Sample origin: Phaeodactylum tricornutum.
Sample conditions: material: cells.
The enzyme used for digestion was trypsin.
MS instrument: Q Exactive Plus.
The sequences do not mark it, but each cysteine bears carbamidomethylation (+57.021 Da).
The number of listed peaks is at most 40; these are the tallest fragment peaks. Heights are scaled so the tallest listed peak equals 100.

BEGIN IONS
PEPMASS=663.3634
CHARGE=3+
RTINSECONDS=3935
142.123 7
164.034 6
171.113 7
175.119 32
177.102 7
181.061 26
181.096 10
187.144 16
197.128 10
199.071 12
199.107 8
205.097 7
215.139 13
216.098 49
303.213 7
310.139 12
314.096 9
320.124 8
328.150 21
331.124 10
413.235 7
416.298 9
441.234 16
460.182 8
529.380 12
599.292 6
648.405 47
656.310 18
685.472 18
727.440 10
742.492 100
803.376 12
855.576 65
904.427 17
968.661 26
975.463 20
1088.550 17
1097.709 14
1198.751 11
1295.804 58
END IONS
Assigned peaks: 171.113 internal LG, 175.119 y1, 177.102 internal GF-CO, 181.096 internal TP-H2O, 199.071 b2-NH3, 199.107 internal TP, 205.097 internal GF, 216.098 b2, 303.213 y2, 310.139 internal PTE-H2O, 314.096 b3-NH3, 320.124 internal DGF, 328.150 internal PTE, 331.124 b3, 413.235 internal EILG, 416.298 y3, 441.234 internal PTEI, 529.380 y4, 648.405 y12 2+, 685.472 y6, 727.440 y14 2+, 742.492 y7, 855.576 y8, 968.661 y9, 1097.709 y10, 1198.751 y11, 1295.804 y12
Matches: {"SQDGFGTPTEILGGVLLKR": "high, 99%"}
PTMs: none | Chemical formula: C88H146N24O28 | Theoretical neutral mass: 1987.0738 Da | Precursor mass error: -2.7 ppm | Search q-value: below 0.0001 | Source protein: Saccharopine dehydrogenase NADP binding domain-containing protein (PHATRDRAFT_41409, B7GE54) | Position in protein: 1452-1470 | Taxon: Phaeodactylum tricornutum | Neutral mass: 1987.068 Da